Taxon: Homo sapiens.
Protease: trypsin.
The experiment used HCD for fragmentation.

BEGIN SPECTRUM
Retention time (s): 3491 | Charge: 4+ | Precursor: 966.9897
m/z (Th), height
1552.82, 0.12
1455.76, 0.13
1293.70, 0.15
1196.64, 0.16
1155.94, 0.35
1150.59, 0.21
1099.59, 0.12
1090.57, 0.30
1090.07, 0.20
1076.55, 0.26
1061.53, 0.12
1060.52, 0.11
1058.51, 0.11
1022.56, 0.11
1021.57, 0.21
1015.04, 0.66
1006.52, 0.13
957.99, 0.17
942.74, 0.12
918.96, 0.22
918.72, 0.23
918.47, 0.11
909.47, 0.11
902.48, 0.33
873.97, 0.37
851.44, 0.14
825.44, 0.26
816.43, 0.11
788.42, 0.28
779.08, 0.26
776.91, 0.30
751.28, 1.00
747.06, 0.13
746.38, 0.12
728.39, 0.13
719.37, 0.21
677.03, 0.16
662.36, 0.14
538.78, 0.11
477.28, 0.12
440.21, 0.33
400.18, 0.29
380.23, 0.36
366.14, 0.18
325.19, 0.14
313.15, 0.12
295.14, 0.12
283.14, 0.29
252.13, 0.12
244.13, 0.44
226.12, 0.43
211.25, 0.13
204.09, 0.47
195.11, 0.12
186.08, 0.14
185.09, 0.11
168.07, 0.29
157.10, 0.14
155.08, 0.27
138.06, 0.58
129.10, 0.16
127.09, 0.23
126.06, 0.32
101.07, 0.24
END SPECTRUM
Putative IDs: {"SPQSPPGKPQGPPPQGGNQPQGPPPPPGKPQGPPPQGGNK": "highly likely, 90%"}
Mods: none | Elemental formula: C170H262N52O52 | Monoisotopic mass: 3863.9456 Da | Intensity explained: 44% | Protein: Basic salivary proline-rich protein 1 (PRB1, P04280) | Taxon: Homo sapiens | Precursor neutral mass: 3863.930 Da | Stretches of unproven order: S1-P2, P5-G11, P12-Q19, P20-Q21, P26-K29, P30-Q31, G32-P35, Q36-K40
Fragment matches: imm Q = 101.07 | y1-H2O = 129.10 | a2 = 157.10 | b2 = 185.09 | y2-NH3 = 244.13 | y5++ = 252.13 | PQG internal = 283.14 | b3-H2O = 295.14 | b3 = 313.15 | PPGK internal = 380.23 | b4 = 400.18 | PPGKP internal = 477.28 | y11++ = 538.78 | y21+++ = 677.03 | y15++ = 728.39 | y16++ = 776.91 | y17++ = 825.44 | y9 = 851.44 | y18++ = 873.97 | y19++ = 902.48 | b19++ = 918.96 | y20-NH3++ = 957.99 | y21-NH3++ = 1006.52 | y21++ = 1015.04 | b11 = 1061.53 | y11 = 1076.55 | y36+++ = 1155.94 | y15 = 1455.76 | y16 = 1552.82